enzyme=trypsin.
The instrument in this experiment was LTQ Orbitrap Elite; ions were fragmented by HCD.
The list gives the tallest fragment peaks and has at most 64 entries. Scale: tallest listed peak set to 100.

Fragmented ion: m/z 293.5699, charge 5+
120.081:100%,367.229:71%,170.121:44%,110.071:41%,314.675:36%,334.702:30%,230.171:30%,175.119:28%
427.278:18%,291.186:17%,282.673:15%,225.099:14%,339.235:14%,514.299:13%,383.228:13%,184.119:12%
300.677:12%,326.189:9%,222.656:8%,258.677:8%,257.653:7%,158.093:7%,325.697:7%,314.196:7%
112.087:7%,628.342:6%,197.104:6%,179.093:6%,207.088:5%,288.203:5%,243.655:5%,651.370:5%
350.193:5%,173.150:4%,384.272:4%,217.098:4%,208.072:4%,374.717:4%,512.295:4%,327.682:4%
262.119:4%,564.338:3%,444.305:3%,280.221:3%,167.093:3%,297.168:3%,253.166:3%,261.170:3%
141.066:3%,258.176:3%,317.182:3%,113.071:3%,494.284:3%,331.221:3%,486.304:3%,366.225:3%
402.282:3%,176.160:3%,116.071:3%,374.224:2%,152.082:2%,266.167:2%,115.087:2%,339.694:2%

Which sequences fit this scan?
* (tmt)-HFNAPSHIRR	0.99

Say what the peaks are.
175.119 y1; 331.221 y2; 444.305 y3; 222.656 y3^2+; 291.186 y4^2+; 334.702 y5^2+; 383.228 y6^2+; 367.229 b1; 184.119 b1^2+; 514.299 b2; 257.653 b2^2+; 628.342 b3; 314.675 b3^2+; 350.193 b4^2+; 158.093 y1-17; 314.196 y2-17; 427.278 y3-17; 564.338 y4-17; 282.673 y4-17^2+; 651.370 y5-17; 325.697 y5-18^2+; 326.189 y5-17^2+; 374.224 y6-18^2+; 374.717 y6-17^2+; 339.235 a1; 486.304 a2; 197.104 int(SH-28); 207.088 int(SH-18); 225.099 int(SH); 262.119 int(FN); 494.284 int(SHIR); 110.071 imm H; 112.087 imm R-17; 120.081 imm F; 230.171 whole tag

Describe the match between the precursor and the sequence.
Taking 293.5694 as the calculated m/z, the error equals +1.5 ppm.

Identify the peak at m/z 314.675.
mz=314.675; ion=b3^2+; description=the first 3 residues (HFN), charge 2+

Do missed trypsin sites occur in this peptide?
No cut occurred after R9, so the count is 1.

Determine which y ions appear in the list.
y1, y2, y3, y4, y5 and y6.